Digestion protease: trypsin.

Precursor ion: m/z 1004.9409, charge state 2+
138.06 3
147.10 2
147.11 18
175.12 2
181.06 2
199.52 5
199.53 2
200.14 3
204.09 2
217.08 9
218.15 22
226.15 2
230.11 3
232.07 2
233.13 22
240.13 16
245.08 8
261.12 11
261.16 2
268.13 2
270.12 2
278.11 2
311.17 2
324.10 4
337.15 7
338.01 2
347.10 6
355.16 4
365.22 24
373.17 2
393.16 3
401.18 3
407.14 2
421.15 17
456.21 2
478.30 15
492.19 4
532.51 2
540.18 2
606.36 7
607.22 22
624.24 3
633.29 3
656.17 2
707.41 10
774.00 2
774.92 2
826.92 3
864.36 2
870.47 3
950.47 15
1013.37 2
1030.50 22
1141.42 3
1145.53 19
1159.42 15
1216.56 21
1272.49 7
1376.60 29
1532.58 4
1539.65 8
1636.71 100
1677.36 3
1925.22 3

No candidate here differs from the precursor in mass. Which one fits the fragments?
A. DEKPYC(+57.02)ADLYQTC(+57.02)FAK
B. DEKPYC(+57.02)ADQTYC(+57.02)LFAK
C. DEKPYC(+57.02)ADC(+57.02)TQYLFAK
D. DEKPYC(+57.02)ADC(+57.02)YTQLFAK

D.

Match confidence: firm, 99%
Peak labels: 147.11 (y1); 200.14 (y2-H2O); 217.08 (a2); 218.15 (y2); 226.15 (int. KP); 230.11 (int. TQ); 232.07 (int. C(+57.02)A); 233.13 (int. PY-CO); 245.08 (b2); 261.12 (int. PY); 261.16 (int. LF); 324.10 (int. YC(+57.02)); 347.10 (int. C(+57.02)AD); 355.16 (b3-H2O); 365.22 (y3); 373.17 (b3); 421.15 (int. PYC(+57.02)); 478.30 (y4); 492.19 (int. PYC(+57.02)A); 540.18 (int. DC(+57.02)YT); 606.36 (y5); 607.22 (int. PYC(+57.02)AD); 633.29 (b5); 707.41 (y6); 864.36 (b7); 870.47 (y7); 1030.50 (y8); 1145.53 (y9); 1216.56 (y10); 1376.60 (y11); 1539.65 (y12); 1636.71 (y13)